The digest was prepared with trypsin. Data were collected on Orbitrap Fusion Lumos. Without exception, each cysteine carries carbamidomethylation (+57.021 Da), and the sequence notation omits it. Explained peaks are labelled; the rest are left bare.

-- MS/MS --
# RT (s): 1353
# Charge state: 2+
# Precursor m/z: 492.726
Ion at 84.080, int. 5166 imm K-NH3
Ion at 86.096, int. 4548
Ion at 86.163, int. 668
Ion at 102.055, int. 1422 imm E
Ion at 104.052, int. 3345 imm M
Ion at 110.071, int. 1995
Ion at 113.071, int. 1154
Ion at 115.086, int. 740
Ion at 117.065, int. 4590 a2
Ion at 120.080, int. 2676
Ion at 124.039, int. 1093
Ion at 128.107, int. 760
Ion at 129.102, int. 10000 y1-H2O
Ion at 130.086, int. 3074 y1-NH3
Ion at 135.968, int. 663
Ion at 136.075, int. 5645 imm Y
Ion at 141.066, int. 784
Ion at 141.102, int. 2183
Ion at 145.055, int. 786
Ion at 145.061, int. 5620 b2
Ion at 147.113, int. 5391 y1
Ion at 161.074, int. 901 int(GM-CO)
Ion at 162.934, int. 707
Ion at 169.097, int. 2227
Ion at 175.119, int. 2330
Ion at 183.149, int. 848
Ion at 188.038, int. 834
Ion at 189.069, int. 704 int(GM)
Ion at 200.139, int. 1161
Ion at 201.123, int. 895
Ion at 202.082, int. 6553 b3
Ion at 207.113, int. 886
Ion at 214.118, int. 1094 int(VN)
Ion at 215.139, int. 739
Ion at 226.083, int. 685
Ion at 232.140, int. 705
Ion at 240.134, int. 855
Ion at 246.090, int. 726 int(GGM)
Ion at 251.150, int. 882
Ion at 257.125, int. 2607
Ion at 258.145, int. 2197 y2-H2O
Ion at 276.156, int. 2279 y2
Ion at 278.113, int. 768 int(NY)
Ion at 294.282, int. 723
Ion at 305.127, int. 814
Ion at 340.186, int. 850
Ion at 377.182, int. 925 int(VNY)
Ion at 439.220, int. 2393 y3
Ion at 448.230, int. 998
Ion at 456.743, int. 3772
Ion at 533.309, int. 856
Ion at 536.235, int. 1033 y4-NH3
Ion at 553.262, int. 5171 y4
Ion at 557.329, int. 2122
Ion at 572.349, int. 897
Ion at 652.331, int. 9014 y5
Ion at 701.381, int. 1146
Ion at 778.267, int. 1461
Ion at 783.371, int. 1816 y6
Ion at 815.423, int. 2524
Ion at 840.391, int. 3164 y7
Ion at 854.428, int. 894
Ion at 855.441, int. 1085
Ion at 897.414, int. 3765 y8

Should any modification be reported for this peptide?
No reportable modification.

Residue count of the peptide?
Residue count: 9.

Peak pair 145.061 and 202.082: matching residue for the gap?
Peak-to-peak difference 57.021; matches glycine (G), residue mass 57.021.

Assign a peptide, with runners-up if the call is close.
SGGMVNYEK
Probability: 0.99

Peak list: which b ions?
b2 and b3.

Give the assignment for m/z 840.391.
Peak at m/z 840.391, assigned y7: the last 7 residues (GMVNYEK), charge 1+.